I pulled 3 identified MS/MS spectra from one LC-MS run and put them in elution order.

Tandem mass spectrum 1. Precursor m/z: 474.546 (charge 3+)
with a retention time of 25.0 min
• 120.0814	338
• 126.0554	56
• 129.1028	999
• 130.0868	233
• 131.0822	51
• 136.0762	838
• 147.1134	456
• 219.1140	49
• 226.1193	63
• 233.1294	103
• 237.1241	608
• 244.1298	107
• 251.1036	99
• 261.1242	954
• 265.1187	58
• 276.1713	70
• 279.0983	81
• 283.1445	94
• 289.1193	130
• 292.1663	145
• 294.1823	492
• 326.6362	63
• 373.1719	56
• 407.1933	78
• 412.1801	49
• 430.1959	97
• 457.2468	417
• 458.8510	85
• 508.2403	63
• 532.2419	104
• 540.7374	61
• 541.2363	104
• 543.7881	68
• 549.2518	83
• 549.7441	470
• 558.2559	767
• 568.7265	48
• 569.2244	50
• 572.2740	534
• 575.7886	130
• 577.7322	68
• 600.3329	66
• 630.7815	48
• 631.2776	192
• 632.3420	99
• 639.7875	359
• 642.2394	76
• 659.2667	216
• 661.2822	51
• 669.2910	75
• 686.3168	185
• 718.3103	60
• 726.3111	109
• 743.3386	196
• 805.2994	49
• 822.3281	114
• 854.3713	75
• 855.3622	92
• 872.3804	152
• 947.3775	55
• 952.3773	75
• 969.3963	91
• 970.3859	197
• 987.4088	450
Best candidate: (ac)-TYKDEGNDYFK (very high, 99%)
Ion assignments: y(1)-18 129.1028, immonium Y 136.0762, y(9)(2+) 558.2559, y(4) 572.2740, y(2) 294.1823, y(9)-17(2+) 549.7441, y(1) 147.1134, y(8) 987.4088, y(3) 457.2468, y(10)(2+) 639.7875, immonium F 120.0814, y(1)-17 130.0868, y(8)-17 970.3859, y(6) 743.3386, y(10)-17(2+) 631.2776, y(5) 686.3168, y(7) 872.3804, int. YK 292.1663, b(2)-18 289.1193, y(6)-17 726.3111, int. KD 244.1298, b(4)-18 532.2419, int. DY-28 251.1036, int. KDEG 430.1959, y(7)-17 855.3622, y(8)-18 969.3963, y(9)-18(2+) 549.2518, int. DY 279.0983, int. YKD 407.1933, y(5)-17 669.2910, y(7)-18 854.3713, y(2)-18 276.1713, b(6)-18 718.3103, int. KDE 373.1719, b(8)-18 947.3775, b(5)-18 661.2822, y(10)-18(2+) 630.7815

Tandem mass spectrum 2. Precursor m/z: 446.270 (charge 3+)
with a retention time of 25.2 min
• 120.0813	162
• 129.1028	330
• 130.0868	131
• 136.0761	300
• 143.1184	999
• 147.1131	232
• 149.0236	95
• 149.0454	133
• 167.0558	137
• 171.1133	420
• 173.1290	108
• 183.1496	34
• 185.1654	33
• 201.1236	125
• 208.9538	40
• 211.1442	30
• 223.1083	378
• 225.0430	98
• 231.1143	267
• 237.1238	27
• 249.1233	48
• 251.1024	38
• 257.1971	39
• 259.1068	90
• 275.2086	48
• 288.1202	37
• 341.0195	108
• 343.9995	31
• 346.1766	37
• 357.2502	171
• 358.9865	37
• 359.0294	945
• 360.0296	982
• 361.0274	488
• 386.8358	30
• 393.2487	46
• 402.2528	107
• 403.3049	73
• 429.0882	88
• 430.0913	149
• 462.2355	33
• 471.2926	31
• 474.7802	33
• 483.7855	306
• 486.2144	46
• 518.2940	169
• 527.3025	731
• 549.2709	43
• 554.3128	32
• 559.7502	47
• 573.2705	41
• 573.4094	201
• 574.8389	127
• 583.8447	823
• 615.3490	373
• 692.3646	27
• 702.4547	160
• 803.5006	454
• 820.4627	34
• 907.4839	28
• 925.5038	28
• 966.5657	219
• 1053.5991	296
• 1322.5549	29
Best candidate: AVISYTEGLKKK (high, 90%)
Ion assignments: a(2) 143.1184, y(10)(2+) 583.8447, y(9)(2+) 527.3025, y(7) 803.5006, b(2) 171.1133, int. SY-28 223.1083, y(1)-18 129.1028, y(8)(2+) 483.7855, immonium Y 136.0761, y(9) 1053.5991, y(1) 147.1131, y(8) 966.5657, y(5) 573.4094, y(9)-18(2+) 518.2940, y(6) 702.4547, y(1)-17 130.0868, y(10)-18(2+) 574.8389, int. IS 201.1236, int. IS-28 173.1290, y(7)(2+) 402.2528, y(3) 403.3049, y(2) 275.2086, y(7)-18(2+) 393.2487, y(2)-18 257.1971, int. SY 251.1024, int. TEG 288.1202, y(8)-18(2+) 474.7802

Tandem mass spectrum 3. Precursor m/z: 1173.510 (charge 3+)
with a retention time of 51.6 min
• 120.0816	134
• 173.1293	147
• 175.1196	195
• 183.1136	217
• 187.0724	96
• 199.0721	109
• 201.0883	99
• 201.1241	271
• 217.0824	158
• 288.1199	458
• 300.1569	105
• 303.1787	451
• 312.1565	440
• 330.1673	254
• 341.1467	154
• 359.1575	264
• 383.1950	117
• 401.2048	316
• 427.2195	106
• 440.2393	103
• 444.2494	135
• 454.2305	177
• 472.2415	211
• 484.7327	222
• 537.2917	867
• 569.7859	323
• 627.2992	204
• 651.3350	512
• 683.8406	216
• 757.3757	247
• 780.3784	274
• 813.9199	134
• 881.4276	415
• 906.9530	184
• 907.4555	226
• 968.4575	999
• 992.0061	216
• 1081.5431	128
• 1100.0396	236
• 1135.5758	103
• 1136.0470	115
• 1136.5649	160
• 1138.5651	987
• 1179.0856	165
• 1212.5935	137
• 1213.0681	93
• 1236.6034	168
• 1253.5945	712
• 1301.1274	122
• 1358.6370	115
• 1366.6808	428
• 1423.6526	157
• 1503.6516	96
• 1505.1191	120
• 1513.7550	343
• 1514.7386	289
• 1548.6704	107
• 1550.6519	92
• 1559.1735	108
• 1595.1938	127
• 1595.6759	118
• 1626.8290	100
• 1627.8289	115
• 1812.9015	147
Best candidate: (ac)-LSEAAC(cam)EDEDSASEGLGELFLDGLSTENPHGAR (high, 90%)
Ion assignments: y(9) 968.4575, y(11) 1138.5651, y(5) 537.2917, y(12) 1253.5945, y(6) 651.3350, int. SEA 288.1199, y(3) 303.1787, y(13) 1366.6808, y(8) 881.4276, y(14) 1513.7550, y(11)(2+) 569.7859, y(7) 780.3784, int. LS 201.1241, int. SEAA 359.1575, y(14)(2+) 757.3757, y(21)(2+) 1100.0396, y(17)(2+) iso1 907.4555, y(9)(2+) 484.7327, int. LS-18 183.1136, y(13)(2+) 683.8406, y(19)(2+) 992.0061, y(12)(2+) 627.2992, y(1) 175.1196, y(17)(2+) 906.9530, y(23)(2+) 1179.0856, int. SE 217.0824, int. ENP 341.1467, int. LS-28 173.1293, y(17) 1812.9015, y(15)(2+) 813.9199, immonium F 120.0816, y(10) 1081.5431, y(26)(2+) 1358.6370, y(15) iso1 1627.8289, int. SE-18 199.0721, int. EGL 300.1569, y(4) 440.2393, y(15) 1626.8290, int. EA 201.0883, int. EG 187.0724

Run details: Origin (species): Homo sapiens. Protease: trypsin. Fragmentation was carried out by HCD.